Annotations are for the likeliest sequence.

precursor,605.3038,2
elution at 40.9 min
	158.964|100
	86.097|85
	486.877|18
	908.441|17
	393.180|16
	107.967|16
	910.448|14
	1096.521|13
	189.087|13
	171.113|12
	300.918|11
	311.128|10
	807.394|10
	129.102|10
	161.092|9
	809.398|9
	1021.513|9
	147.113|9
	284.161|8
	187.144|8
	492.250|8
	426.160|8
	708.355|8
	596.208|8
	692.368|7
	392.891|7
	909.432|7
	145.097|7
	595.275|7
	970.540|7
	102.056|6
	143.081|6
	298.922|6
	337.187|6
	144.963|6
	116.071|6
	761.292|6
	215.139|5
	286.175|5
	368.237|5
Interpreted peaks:
y1 +K 147.113
y2 +W(kyn) 337.187
y4 +EE 595.275
y5 +L 708.355
y6 +T 809.398
y7 +T 910.448
y9 +GE 1096.521
b2 +LG 171.113
y1-H2O 129.102
L/I immonium 86.097
E immonium 102.056
Best candidate: LGETTLEEW(kyn)K
Chance of being right: 90%
Mods: oxidation to kynurenine on W9
Elemental formula: C53H84N12O20
Mass error: +0.5 ppm
From protein: TRPM8 channel-associated factor 1 (TCAF1, Q9Y4C2)
Species: Homo sapiens

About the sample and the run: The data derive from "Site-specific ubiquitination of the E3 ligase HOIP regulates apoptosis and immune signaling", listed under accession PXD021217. The biological material was derived from Homo sapiens. Experimental condition: strain: HEK293T; material: cells; extract: GST-linear TUBE pulldown, in-gel tryptic digest. Protease: trypsin. MS instrument: Q Exactive | fragmentation: HCD.